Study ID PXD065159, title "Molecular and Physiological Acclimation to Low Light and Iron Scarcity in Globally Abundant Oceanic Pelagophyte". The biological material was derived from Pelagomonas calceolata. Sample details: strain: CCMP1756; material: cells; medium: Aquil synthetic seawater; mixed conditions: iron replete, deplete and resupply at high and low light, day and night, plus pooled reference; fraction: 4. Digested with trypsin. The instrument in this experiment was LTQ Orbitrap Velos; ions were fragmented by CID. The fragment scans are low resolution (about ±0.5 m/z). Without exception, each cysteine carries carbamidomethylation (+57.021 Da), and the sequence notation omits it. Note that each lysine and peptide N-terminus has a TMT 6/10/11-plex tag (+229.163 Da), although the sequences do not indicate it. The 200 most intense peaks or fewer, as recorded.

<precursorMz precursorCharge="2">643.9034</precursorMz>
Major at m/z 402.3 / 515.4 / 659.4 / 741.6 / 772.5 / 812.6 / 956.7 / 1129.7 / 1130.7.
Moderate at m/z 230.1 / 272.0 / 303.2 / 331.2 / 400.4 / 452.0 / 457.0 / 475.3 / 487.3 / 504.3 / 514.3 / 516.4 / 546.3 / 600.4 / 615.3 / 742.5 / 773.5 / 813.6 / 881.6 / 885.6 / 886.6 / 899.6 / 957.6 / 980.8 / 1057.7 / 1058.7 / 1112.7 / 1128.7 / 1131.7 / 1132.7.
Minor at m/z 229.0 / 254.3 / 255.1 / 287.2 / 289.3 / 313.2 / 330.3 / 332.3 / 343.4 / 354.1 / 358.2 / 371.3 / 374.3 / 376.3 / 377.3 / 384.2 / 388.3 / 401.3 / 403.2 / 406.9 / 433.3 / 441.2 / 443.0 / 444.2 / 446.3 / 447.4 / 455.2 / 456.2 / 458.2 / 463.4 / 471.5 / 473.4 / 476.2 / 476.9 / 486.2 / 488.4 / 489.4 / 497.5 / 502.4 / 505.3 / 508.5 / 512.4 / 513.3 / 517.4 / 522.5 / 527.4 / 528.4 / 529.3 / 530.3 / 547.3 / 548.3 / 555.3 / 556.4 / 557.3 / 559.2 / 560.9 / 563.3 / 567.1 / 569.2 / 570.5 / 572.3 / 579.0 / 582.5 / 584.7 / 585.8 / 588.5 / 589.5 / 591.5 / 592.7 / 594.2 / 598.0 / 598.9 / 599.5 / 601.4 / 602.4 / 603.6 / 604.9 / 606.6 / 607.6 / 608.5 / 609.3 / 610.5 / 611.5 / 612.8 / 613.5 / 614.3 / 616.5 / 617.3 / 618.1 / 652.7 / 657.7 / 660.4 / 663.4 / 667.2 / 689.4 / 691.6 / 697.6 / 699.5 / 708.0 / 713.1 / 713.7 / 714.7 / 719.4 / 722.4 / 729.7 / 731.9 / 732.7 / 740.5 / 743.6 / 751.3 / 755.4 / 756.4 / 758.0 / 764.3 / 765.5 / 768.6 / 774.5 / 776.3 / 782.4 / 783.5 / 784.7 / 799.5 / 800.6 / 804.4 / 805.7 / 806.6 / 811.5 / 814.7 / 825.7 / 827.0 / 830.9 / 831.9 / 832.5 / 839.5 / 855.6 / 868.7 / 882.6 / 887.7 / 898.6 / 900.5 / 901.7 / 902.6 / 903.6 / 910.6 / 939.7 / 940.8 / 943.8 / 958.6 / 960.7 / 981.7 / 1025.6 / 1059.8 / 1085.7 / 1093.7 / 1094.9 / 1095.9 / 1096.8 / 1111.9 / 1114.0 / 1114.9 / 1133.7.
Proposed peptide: TALLLASVNR [99%]
Share of listed intensity explained: 44%; Cleavages seen: 8 of 9; Stretches of unproven order: V8-N9
Annotation:
303.2 a1
331.2 b1
371.3 y3-NH3
374.3 a2
384.2 b2-H2O
388.3 y3
402.3 b2
403.2 b2 isotope
475.3 y4
476.2 y4 isotope
487.3 a3
515.4 b3
516.4 b3 isotope
546.3 y5
547.3 y5 isotope
600.4 a4
610.5 b4-H2O
659.4 y6
660.4 y6 isotope
741.6 b5
742.5 b5 isotope
772.5 y7
773.5 y7 isotope
812.6 b6
813.6 b6 isotope
881.6 b7-H2O
882.6 b7-H2O isotope
885.6 y8
886.6 y8 isotope
899.6 b7
900.5 b7 isotope
956.7 y9
957.6 y9 isotope
980.8 b8-H2O
981.7 b8-H2O isotope
1112.7 b9